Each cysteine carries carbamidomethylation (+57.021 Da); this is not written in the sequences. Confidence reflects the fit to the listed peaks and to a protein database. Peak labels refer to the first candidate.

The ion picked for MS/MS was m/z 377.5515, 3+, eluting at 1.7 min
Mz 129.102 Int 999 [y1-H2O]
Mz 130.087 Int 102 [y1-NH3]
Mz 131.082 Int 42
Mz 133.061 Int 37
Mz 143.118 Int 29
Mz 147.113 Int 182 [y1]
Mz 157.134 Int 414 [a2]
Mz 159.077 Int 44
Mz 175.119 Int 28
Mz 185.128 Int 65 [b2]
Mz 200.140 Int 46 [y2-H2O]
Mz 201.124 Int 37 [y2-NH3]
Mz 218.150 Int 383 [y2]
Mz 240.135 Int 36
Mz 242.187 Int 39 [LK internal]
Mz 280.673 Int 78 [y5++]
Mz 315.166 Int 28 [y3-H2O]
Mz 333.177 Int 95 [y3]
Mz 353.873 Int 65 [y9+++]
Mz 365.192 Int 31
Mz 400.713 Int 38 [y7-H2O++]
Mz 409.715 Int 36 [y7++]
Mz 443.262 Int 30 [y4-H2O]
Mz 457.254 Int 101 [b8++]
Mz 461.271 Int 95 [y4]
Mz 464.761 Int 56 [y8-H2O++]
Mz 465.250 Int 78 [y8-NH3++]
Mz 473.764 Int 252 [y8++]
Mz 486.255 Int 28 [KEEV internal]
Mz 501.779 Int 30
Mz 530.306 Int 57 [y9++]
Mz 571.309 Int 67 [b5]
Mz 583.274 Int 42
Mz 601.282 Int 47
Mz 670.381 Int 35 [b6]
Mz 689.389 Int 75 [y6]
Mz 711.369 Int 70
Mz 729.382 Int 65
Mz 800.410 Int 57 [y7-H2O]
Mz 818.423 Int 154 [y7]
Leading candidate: ALKEEVKDAK (99%)
PTMs: none | Calculated monoisotopic mass: 1129.6343 Da | Mass error: -1.4 ppm | Explained intensity: 88% | Bonds covered: 9 of 9 | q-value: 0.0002 | Species: Stylophora pistillata

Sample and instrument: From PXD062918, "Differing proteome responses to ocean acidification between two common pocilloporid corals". Taxon: Stylophora pistillata. Experimental condition: material: whole body tissue; treatment: seawater pCO2 ~940 ppm; time: 62 days; medium: seawater at 28 C; method: Q Exactive HF, label-free. The proteins had been digested by trypsin. Ions fragmented via HCD.